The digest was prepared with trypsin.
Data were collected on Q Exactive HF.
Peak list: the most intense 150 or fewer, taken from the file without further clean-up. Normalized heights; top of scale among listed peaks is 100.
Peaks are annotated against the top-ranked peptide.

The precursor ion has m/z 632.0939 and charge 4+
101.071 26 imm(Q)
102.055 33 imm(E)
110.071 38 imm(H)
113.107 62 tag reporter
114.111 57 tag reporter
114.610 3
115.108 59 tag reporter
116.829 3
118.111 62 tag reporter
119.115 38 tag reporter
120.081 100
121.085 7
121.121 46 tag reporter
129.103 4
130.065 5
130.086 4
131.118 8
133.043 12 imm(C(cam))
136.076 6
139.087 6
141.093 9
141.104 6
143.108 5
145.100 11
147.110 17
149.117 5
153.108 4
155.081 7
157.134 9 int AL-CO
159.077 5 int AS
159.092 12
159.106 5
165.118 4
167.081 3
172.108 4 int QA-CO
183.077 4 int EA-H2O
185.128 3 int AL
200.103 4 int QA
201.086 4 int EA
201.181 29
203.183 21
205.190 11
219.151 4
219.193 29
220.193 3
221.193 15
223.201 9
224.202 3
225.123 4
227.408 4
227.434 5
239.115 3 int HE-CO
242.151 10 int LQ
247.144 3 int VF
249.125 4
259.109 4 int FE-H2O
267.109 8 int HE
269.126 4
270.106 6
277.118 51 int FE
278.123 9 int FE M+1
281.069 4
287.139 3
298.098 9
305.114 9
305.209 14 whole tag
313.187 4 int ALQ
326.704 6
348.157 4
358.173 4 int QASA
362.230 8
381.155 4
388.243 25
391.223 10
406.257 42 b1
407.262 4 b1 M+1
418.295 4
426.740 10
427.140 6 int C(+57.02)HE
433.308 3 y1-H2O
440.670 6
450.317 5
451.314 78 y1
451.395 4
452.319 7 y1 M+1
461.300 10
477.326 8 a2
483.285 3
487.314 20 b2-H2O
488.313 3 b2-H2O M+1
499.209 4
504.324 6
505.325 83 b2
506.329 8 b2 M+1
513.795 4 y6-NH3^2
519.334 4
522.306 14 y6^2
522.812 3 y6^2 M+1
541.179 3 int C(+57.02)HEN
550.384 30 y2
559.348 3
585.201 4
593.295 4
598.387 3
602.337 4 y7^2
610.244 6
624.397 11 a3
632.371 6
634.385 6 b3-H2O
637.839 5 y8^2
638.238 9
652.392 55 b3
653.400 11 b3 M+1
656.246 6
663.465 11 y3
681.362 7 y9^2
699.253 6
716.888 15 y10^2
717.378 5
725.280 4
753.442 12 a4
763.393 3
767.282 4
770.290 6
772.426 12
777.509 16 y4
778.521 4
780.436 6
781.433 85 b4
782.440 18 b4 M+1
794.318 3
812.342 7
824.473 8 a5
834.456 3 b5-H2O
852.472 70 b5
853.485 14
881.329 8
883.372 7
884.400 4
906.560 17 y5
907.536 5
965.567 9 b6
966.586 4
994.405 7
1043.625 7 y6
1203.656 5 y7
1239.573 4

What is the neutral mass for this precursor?
It comes to 2524.346 Da, via (m/z − 1.00728) × 4.

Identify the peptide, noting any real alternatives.
1. (+304.21)-TVFEALQASAC(+57.02)HENLVK(+304.21): 99%

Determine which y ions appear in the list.
y1, y2, y3, y4, y5, y6, y7, y8, y9 and y10.

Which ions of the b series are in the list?
b1, b2, b3, b4, b5 and b6.

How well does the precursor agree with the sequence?
Computed m/z 632.0965, giving -4.1 ppm error.